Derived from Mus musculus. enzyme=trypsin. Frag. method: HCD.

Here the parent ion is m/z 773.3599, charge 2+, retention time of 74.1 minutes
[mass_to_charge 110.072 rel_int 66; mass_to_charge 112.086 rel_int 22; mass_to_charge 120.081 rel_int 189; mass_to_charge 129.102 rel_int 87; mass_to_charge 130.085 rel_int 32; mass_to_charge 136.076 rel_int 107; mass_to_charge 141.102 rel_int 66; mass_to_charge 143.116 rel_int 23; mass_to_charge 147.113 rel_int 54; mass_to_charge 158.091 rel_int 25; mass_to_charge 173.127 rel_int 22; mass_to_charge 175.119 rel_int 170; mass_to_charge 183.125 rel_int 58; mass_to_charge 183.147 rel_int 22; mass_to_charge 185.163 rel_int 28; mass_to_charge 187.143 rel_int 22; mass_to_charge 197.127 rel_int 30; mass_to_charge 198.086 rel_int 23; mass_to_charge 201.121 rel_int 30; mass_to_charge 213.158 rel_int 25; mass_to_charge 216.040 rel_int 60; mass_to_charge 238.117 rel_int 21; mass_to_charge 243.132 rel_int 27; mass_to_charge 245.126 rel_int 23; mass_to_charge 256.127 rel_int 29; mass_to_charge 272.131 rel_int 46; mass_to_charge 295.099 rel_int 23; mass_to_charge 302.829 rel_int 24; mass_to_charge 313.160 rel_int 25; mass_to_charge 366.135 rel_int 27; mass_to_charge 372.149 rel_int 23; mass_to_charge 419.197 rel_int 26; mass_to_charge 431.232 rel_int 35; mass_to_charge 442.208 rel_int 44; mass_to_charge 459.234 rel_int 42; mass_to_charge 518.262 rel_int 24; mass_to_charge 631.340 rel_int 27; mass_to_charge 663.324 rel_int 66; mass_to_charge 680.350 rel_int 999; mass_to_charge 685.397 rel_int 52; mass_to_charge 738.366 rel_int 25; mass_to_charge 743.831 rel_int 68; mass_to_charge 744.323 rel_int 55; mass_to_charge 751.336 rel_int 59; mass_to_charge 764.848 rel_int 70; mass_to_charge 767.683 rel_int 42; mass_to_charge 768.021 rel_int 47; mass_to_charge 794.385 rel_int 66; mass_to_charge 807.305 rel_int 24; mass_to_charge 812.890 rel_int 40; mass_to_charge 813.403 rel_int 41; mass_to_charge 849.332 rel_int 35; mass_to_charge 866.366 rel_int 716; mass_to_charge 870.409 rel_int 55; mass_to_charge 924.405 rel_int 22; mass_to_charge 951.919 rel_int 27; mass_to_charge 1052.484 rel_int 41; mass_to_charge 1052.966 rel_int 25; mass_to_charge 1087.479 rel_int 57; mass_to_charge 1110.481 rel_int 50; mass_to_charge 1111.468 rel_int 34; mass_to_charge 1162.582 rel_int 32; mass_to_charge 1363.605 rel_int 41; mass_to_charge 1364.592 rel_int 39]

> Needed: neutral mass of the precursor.
1544.705 Da, from (m/z − 1.00728) × 2.

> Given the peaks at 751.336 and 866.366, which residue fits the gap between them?
The spacing comes out at 115.030. That corresponds to aspartate (D), residue mass 115.027.

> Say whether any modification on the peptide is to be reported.
Yes, as follows: an acetaldehyde adduct on the N-terminus.

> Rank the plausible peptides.
[Delta:H(2)C(2)]-RFEYEDPFFNR, probability 0.85; or anything else, probability 0.15

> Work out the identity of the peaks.
680.350 y5, 866.366 b6, 120.081 imm F, 175.119 y1, 136.076 imm Y, 764.848 parent-NH3^2, 663.324 y5-NH3, 751.336 b5, 183.125 b1, 1087.479 y8, 1110.481 b8, 272.131 y2-NH3, 442.208 b3-NH3, 459.234 b3, 1363.605 y10, 849.332 b6-NH3, 431.232 a3, 419.197 y3-NH3, 313.160 b2-NH3, 158.091 y1-NH3, 245.126 internal PF, 924.405 y7, 112.086 imm R-NH3

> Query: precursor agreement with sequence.
The calculated m/z comes out at 773.3597, for an error of +0.3 ppm.

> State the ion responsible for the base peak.
Assignment for m/z 680.350: y5, i.e. the last 5 residues (PFFNR), charge 1+.